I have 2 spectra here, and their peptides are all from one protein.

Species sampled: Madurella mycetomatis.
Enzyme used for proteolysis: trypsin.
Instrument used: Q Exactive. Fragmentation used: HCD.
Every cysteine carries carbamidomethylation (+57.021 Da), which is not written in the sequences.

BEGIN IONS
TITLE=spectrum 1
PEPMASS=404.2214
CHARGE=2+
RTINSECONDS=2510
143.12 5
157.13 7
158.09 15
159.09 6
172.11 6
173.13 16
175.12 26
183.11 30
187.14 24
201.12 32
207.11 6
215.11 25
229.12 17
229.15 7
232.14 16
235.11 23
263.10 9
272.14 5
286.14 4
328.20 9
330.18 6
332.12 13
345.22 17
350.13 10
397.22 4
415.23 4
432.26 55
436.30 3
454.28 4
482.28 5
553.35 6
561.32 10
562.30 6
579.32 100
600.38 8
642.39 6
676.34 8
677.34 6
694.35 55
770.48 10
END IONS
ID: LDFSIGR
Confidence: very high
Ion assignments: 158.09 = y1-NH3 | 175.12 = y1 | 201.12 = a2 | 207.11 = internal-FS-CO | 215.11 = y2-NH3 | 229.12 = b2 | 232.14 = y2 | 235.11 = internal-FS | 263.10 = internal-DF | 328.20 = y3-NH3 | 332.12 = internal-DFS-H2O | 345.22 = y3 | 350.13 = internal-DFS | 415.23 = y4-NH3 | 432.26 = y4 | 561.32 = y5-H2O | 562.30 = y5-NH3 | 579.32 = y5 | 676.34 = y6-H2O | 694.35 = y6

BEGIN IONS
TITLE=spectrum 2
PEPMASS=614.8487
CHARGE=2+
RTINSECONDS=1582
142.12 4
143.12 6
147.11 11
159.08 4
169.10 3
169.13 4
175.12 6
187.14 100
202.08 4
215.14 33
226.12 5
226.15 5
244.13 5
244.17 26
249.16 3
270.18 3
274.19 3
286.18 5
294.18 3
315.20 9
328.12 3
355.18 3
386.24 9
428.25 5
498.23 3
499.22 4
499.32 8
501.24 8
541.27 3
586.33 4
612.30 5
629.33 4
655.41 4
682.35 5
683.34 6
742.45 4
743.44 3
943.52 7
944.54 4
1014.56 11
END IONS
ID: TLASNSGVIAAPK
Confidence: very high
Ion assignments: 147.11 = y1 | 159.08 = internal-AS | 169.10 = internal-AP | 187.14 = a2 | 202.08 = internal-SN | 215.14 = b2 | 226.12 = internal-SGV-H2O | 226.15 = y2-H2O | 244.13 = internal-SGV | 244.17 = y2 | 270.18 = internal-GVI | 286.18 = b3 | 315.20 = y3 | 386.24 = y4 | 499.32 = y5 | 655.41 = y7 | 742.45 = y8 | 943.52 = y10 | 1014.56 = y11

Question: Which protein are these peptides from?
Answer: 3'(2'),5'-bisphosphate nucleotidase (MMYC01_200072, A0A150ATW9).

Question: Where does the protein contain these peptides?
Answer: LDFSIGR (319-325), TLASNSGVIAAPK (326-338).

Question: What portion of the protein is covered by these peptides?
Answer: 20 of the 355 residues, or 6%.